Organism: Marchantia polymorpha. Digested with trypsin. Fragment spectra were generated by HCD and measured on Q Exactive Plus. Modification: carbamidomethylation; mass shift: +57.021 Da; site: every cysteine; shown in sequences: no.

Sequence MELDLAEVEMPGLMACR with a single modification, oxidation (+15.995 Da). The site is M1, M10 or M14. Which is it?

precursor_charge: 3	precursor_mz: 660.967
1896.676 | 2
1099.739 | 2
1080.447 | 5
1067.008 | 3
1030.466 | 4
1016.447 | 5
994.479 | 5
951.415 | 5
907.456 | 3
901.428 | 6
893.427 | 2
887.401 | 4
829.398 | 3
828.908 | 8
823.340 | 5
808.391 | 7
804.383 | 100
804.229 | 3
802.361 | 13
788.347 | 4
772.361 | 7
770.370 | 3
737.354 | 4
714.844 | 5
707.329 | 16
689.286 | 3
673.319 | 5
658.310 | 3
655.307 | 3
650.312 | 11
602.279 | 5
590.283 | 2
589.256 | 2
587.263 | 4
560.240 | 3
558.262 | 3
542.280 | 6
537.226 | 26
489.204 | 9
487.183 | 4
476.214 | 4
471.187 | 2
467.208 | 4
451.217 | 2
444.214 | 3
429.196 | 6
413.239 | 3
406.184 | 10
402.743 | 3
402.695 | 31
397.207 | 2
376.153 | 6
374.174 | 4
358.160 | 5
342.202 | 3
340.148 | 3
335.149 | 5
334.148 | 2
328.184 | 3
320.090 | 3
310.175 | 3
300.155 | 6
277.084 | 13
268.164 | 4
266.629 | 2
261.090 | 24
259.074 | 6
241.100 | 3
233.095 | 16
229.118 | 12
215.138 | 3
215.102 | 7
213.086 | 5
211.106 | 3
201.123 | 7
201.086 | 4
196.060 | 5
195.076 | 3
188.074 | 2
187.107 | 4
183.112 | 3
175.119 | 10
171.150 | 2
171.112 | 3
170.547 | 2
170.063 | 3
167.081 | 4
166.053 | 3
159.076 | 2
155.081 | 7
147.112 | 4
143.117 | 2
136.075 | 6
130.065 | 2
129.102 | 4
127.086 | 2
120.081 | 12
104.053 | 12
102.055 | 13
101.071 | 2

Placement on M10 fits y7^2 at 402.695, y4 at 537.226 and y7 at 804.383; placement on M14 does not. Evidence: b2 at 261.090, b4 at 489.204 and b7 at 802.361. Fits M10. Does not fit M1. The site of modification is M10; the peptide is MELDLAEVEM[+15.9949]PGLMACR.

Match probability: 99%
Assignments: 804.383 is y7, 402.695 is y7^2, 537.226 is y4, 261.090 is b2, 233.095 is a2, 707.329 is y6, 277.084 is internal EM[+15.9949], 802.361 is b7, 102.055 is immonium E, 229.118 is internal LD, 104.053 is immonium M, 650.312 is y5, 406.184 is y3, 175.119 is y1, 489.204 is b4, 155.081 is internal PG, 201.123 is internal LD-28, 429.196 is internal DLAE, 300.155 is internal DLA, 259.074 is internal EM[+15.9949]-18, 376.153 is internal VEM[+15.9949], 901.428 is b8, 673.319 is b6, 335.149 is y2, 602.279 is b5, 1080.447 is y9, 358.160 is internal ELD, 951.415 is y8, 268.164 is internal PGL, 374.174 is b3, 476.214 is y8^2, 201.086 is internal AE, 1030.466 is b9, 342.202 is internal LDL, 413.239 is internal LDLA, 171.112 is internal GL, 444.214 is y8-64^2, 340.148 is internal ELD-18, 655.307 is b6-18, 127.086 is internal PG-28, 143.117 is internal GL-28, 471.187 is b4-18